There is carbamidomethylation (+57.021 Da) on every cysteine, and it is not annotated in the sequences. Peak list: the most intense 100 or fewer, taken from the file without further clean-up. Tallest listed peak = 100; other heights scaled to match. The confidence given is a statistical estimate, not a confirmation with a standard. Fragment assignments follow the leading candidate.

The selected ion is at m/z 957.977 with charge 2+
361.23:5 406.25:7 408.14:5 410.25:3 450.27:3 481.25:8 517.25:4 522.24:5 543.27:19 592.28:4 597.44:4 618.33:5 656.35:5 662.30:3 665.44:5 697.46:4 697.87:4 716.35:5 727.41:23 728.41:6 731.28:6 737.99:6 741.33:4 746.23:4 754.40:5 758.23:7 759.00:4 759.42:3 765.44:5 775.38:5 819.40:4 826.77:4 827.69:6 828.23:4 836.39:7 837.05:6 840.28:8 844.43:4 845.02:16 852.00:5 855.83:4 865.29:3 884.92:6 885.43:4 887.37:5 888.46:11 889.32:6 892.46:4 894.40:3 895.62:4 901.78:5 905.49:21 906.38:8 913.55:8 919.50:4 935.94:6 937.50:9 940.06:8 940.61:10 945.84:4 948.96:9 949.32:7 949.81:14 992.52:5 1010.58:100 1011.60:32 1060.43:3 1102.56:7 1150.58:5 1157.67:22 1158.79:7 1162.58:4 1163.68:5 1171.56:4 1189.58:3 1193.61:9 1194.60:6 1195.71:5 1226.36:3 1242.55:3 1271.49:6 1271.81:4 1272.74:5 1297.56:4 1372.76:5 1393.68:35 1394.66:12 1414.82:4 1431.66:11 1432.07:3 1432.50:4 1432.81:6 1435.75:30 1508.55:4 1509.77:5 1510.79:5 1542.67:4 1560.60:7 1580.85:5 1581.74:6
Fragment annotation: 406.25 = y4, 543.27 = y5 +H, 656.35 = y6 +I, 727.41 = y7 +A, 913.55 = y9 +SV, 1010.58 = y10 +P, 1157.67 = y11 +F, 1431.66 = y13 +CN, 845.02 = y15²⁺ +QE, 905.49 = b7, 1372.76 = b12, 1509.77 = b13 +H, 1580.85 = b14 +A, 992.52 = y10-H2O, 1542.67 = y14-H2O, 741.33 = b6-NH3, 887.37 = b7-H2O, 888.46 = b7-NH3, 1171.56 = b10-NH3, 1242.55 = b11-NH3, 948.96 = prec-H2O²⁺, 949.81 = prec-NH3²⁺, 728.41 = y7 M+1, 889.32 = b7-NH3 M+1, 906.38 = b7 M+1, 1011.60 = y10 M+1, 1158.79 = y11 M+1, 1510.79 = b13 M+1
Likeliest peptide: LLQECNFPSVAIHAGMK
Confidence: very high
Intensity explained: 47% | Protein: RNA helicase (AB1Y20_005435, A0AB34J456) | Location: 300-316 | Protein's organism: Prymnesium parvum | Stretches of unproven order: Q3-E4, C5-N6, S9-V10, G15-K17

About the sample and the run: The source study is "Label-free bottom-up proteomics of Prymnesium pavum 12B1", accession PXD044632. The sample under study is from Prymnesium parvum. Conditions of this sample: strain: 12B1; material: lyophilized cell pellet; extract: tryptic peptides (urea/SDS lysate). The sample was digested using trypsin. Fragment spectra were generated by CID and measured on Orbitrap Fusion. Fragment masses are of low resolution, good to about 0.5 m/z.